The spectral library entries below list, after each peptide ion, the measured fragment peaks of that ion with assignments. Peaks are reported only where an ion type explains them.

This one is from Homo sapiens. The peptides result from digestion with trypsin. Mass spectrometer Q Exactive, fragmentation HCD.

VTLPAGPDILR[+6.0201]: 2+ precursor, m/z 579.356
141.1026:10% "int PA-CO", 169.0976:12% "int PA",
173.1292:11% "a2", 181.1399:10% "y1",
183.1134:29% "b2-H2O", 187.1446:9% "int TL-CO",
197.1293:4% "int TL-H2O", 201.1239:18% "b2",
215.1397:9% "int TL", 296.1968:15% "b3-H2O",
407.3076:8% "y3", 422.7542:66% "y8²⁺",
479.2958:8% "y9²⁺", 619.3882:7% "y5",
676.4103:34% "y6", 747.4480:25% "y7",
844.5007:100% "y8", 957.5928:6% "y9"
Probability: 99%

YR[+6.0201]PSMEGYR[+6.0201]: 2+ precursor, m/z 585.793
136.0761:67% "imm(Y)", 164.1125:12% "y1-NH3",
181.1393:49% "y1", 309.1663:93% "b2-NH3",
326.1921:30% "b2", 401.2274:21% "y3",
423.2040:17% "y7²⁺", 748.3402:14% "y6",
770.3674:20% "b6", 827.3894:19% "b7",
845.3932:100% "y7"
Probability: 99%

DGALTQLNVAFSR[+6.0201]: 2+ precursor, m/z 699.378
101.0714:9% "imm(Q)", 120.0811:22% "imm(F)",
173.0560:48% "b2", 181.1389:12% "y1",
187.1452:12% "int LT-CO", 197.1293:8% "int LT-H2O",
215.1394:18% "int LT", 216.0983:15% "a3",
230.1132:11% "int TQ", 244.0933:100% "b3",
268.1711:14% "y2", 325.1875:8% "int LTQ-H2O",
343.1955:8% "int LTQ", 357.1770:12% "b4",
415.2414:14% "y3", 440.2156:14% "b5-H2O",
458.2252:10% "b5", 486.2759:33% "y4",
585.3476:16% "y5", 812.4744:59% "y7",
923.4963:11% "y8-NH3", 940.5336:51% "y8",
1041.5789:90% "y9", 1154.6606:15% "y10"
Probability: 99%